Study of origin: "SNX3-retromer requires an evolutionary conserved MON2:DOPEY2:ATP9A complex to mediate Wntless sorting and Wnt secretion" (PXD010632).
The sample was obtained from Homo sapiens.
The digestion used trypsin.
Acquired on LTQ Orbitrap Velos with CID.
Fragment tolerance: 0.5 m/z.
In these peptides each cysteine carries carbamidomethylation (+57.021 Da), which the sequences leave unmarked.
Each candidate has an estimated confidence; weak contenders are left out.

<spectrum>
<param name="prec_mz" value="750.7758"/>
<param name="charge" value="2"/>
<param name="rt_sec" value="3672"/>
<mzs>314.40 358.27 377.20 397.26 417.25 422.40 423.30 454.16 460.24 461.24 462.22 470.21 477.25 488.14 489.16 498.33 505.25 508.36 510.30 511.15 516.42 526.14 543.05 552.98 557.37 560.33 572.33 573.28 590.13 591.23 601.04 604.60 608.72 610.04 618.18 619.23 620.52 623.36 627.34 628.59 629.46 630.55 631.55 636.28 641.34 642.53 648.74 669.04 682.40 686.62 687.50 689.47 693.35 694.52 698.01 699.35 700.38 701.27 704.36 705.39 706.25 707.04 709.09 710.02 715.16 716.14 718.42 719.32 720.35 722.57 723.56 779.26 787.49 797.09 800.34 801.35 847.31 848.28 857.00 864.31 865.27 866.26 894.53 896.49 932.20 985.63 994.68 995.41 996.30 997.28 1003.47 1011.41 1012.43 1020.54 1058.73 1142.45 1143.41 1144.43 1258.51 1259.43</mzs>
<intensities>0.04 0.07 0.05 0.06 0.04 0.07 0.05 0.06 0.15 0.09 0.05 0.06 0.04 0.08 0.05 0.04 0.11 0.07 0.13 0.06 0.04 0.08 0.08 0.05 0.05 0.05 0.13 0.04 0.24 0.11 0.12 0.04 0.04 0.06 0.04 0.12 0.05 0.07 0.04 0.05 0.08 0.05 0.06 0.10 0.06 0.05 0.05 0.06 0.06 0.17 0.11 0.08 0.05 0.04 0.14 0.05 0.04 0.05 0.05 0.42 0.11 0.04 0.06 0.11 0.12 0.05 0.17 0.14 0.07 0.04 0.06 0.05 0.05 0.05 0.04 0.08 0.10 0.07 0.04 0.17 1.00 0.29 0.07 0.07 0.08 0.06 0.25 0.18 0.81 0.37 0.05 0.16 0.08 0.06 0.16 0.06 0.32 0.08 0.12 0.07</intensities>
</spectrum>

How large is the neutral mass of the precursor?
The value is 1499.537 Da, the product of (m/z − 1.00728) and 2.

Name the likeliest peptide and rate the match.
* GANDFMCDEM(ox)ER(+10) | firm

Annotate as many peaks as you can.
865.27: y6
996.30: y7
705.39: y5
997.28: y7 M+1
1143.41: y8
866.26: y6 M+1
590.13: y4
572.33: y8(2+) or y4-H2O
619.23: b6-NH3
1258.51: y9
706.25: y5 M+1
505.25: b5
591.23: y4 M+1
847.31: y6-H2O
636.28: b6
1144.43: y8 M+1
488.14: b5-NH3
1259.43: y9 M+1
358.27: b4
779.26: b7-NH3
618.18: b6-H2O
477.25: a5